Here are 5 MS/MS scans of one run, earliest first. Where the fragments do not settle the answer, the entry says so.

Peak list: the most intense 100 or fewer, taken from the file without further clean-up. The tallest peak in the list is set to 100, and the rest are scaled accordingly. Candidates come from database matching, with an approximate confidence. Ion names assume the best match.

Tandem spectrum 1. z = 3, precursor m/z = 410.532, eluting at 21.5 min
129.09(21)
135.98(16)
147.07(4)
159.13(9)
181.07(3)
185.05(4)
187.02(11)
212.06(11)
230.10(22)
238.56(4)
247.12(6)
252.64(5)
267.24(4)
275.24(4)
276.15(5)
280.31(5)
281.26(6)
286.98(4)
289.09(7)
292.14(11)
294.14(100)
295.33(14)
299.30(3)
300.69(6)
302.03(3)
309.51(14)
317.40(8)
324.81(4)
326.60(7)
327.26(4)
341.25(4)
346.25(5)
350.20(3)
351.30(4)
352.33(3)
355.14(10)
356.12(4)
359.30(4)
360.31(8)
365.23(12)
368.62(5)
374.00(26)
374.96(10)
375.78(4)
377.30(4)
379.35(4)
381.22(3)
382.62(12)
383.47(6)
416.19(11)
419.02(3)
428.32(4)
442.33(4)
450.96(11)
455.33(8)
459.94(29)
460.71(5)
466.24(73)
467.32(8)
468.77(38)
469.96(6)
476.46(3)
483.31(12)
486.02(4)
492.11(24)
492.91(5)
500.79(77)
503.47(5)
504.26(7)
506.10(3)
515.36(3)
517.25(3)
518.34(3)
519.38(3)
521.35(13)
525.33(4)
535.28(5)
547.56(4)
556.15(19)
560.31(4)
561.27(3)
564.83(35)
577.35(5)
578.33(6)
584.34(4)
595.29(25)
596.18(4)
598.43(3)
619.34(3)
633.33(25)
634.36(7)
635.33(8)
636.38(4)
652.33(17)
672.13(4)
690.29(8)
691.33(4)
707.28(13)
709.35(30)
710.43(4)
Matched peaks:
- y2 +FK, 294.14
- y4 +GD, 466.24
- y5 +E, 595.29
- y6 +G, 652.33
- y7 +G, 709.35
- y7++, 355.14
- y9++ +YQ, 500.79
- y10++ +K, 564.83
- b2 +TK, 230.10
- b4 +YQ, 521.35
- b5 +G, 578.33
- b6 +G, 635.33
- b7++ +E, 382.62
- b9++ +GD, 468.77
- y1-H2O, 129.09
- b2-H2O, 212.06
- b9-H2O++, 459.94
- a3, 365.23
- imm. Y, 135.98
- y4 iso1, 467.32
- y5 iso1, 596.18
- b6 iso1, 636.38
- y7 iso1, 710.43
Interpretation: TKYQGGEGDFK
How sure: almost certain
Lower-ranked matches: none found

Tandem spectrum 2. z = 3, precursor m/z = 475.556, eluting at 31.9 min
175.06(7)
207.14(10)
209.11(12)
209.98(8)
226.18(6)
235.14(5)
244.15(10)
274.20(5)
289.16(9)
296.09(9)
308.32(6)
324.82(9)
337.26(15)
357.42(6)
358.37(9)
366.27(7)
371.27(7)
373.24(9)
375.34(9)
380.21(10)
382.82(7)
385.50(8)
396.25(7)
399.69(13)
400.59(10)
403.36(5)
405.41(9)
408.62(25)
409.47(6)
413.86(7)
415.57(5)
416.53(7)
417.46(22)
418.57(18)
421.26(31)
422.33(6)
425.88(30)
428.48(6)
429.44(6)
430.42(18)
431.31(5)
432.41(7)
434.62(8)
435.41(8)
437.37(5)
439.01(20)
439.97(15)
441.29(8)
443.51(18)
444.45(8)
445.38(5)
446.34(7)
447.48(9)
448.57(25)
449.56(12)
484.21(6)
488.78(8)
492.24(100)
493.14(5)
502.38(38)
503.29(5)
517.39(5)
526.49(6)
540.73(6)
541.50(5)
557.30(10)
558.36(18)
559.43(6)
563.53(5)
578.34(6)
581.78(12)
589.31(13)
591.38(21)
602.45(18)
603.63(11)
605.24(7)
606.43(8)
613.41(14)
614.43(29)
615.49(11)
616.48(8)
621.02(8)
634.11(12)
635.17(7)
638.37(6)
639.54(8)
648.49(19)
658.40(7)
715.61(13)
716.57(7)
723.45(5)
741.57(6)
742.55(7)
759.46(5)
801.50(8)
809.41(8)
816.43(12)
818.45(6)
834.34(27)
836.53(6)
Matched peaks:
- y3 +NC(cam)K, 421.26
- y4 +A, 492.24
- y5 +V, 591.38
- y6++ +G, 324.82
- y7++ +T, 375.34
- y8 +S, 836.53
- b2 +IC(cam), 274.20
- b3 +V, 373.24
- b5 +TD, 589.31
- b8 +STG, 834.34
- y2-H2O, 289.16
- b8-H2O, 816.43
- y3 iso1, 422.33
- y4 iso1, 493.14
Interpretation: IC(cam)VTDSTGVANC(cam)K
How sure: almost certain
Lower-ranked matches: none found

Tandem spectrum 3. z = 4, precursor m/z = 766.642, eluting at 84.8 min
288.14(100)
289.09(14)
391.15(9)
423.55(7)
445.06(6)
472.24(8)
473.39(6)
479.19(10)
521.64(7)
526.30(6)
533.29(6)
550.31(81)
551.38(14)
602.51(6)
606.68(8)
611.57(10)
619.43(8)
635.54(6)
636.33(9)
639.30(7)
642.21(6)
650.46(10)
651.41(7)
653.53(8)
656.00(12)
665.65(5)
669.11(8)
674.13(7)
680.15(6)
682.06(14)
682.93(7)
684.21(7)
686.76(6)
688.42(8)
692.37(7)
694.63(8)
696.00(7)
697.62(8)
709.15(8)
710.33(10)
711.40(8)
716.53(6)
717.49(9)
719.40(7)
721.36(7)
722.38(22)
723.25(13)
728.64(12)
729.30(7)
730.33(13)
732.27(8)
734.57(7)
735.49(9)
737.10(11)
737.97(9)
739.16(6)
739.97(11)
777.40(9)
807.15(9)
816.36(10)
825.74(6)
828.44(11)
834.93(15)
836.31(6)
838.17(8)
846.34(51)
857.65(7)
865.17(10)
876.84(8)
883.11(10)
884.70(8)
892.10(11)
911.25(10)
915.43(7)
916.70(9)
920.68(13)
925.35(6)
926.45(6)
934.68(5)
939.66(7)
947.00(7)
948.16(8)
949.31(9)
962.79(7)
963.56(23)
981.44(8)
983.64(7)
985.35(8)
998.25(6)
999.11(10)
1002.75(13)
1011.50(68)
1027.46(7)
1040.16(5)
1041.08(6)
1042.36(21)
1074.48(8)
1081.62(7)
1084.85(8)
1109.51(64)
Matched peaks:
- y5, 550.31
- y7 +NL, 777.40
- y18++, 1011.50
- y20++ +PV, 1109.51
- b7-H2O, 729.30
- b7-NH3, 730.33
- b8-H2O, 828.44
- b8 or y15++, 846.34
- b10 or b20-H2O++, 1042.36
- y5 iso1, 551.38
Interpretation: EVVQGSFVPVPSFWGLVNSAWNLC(cam)SVGK
How sure: about even
Lower-ranked matches: none found

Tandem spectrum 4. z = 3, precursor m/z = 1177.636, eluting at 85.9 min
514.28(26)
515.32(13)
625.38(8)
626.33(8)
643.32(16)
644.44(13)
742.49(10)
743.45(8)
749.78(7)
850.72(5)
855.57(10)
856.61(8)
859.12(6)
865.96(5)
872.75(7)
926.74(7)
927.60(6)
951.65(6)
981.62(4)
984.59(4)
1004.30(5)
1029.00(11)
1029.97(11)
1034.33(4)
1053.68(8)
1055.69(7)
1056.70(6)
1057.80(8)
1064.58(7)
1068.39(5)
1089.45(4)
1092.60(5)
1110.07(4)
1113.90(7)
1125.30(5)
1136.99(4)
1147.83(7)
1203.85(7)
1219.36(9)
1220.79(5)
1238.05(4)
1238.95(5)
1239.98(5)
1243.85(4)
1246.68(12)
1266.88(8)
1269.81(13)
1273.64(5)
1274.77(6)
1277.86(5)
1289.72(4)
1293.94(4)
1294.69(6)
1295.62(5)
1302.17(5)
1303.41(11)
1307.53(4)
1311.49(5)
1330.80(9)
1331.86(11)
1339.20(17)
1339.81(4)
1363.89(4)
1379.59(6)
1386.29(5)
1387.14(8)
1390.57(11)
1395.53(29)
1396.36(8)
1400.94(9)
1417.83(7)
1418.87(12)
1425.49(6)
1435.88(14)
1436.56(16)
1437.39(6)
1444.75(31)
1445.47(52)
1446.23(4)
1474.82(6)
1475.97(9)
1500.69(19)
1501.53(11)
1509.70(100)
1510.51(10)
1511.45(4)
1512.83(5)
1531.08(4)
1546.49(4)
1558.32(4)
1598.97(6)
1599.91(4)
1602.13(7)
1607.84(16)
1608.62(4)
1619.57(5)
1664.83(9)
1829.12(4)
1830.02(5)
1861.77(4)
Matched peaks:
- y5, 514.28
- y6 +E, 643.32
- y7 +V, 742.49
- y8 +I, 855.57
- y9 +A, 926.74
- y10 +E, 1055.69
- y12 +AF, 1273.64
- y13 +G, 1330.80
- y15 +GS, 1474.82
- b17++, 859.12
- b18 +I, 1830.02
- b20++ +NL, 1029.00
- b26++, 1303.41
- b28++ +AI, 1395.53
- b29++ +V, 1444.75
- b30++ +E, 1509.70
- b32++ +PV, 1607.84
- b33++ +N, 1664.83
- y6-H2O, 625.38
- b29-H2O++, 1435.88
- b30-H2O++ or b30-NH3++, 1500.69
- y10 iso1, 1056.70
Interpretation: SADYVNLALKDGAVSLVINLGSGAFEAIVEPVNGK
How sure: highly likely
Lower-ranked matches: none found

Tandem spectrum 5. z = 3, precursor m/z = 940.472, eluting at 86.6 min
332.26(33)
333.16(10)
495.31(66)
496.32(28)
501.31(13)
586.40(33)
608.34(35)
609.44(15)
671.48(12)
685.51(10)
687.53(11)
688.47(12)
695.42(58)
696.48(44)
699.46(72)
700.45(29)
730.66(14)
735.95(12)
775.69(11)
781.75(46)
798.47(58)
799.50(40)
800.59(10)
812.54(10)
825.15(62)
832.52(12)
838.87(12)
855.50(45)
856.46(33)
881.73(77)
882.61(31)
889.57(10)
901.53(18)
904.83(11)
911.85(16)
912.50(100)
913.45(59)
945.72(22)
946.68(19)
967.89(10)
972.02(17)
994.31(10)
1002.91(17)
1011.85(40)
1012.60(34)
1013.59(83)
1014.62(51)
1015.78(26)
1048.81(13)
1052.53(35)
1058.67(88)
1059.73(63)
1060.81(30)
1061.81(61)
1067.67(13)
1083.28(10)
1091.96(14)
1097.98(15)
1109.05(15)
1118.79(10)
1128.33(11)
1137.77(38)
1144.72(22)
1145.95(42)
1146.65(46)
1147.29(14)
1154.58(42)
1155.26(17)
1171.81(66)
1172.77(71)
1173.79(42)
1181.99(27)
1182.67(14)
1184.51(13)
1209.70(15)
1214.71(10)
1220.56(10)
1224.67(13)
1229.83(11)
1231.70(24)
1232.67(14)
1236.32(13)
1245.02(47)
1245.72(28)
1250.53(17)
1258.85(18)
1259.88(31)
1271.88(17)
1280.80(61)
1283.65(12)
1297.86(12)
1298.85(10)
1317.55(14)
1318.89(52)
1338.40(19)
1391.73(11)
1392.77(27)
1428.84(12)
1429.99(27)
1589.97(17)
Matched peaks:
- y3 +ANK, 332.26
- y4 +Y, 495.31
- y5 +L, 608.34
- y6 +S, 695.42
- y7 +C(cam), 855.50
- y8 +G, 912.50
- y9 +T, 1013.59
- y10 +M, 1144.72
- y11 +S, 1231.70
- y12 +C(cam), 1391.73
- y14++ +GL, 781.75
- y15++ +S, 825.15
- y16++ +L, 881.73
- y18++ +FI, 1011.85
- y21++ +GIV, 1145.95
- y22++ +A, 1181.99
- b6, 586.40
- b7 +I, 699.46
- b8 +V, 798.47
- b10 +FI, 1058.67
- b11 +L, 1171.81
- b12 +S, 1258.85
- b14 +GL, 1428.84
- b23++, 1245.02
- a5, 501.31
- a7, 671.48
- b18-H2O++ or b9, 945.72
- y4 iso1, 496.32
- y5 iso1, 609.44
- b7 iso1, 700.45
- y8 iso1, 913.45
- y9 iso1, 1014.62
- b10 iso1, 1059.73
- y11 iso1, 1232.67
Interpretation: IAC(cam)LAGIVFILSGLC(cam)SMTGC(cam)SLYANK
How sure: almost certain
Lower-ranked matches: none found

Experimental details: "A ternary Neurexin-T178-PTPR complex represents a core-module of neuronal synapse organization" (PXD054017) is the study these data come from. Organisms in this study: Mus musculus and Rattus norvegicus. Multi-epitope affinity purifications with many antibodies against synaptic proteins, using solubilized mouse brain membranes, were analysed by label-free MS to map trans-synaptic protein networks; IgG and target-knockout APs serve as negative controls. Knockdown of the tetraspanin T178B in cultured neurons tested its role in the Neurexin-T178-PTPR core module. Conditions of this sample: material: brain membrane fraction; treatment: affinity purification with anti-NRX1-3; method: Orbitrap Elite, CID top10. Enzyme used for proteolysis: trypsin. For these spectra the fragmentation method was CID. Fragment masses are of low resolution, good to about 0.5 m/z.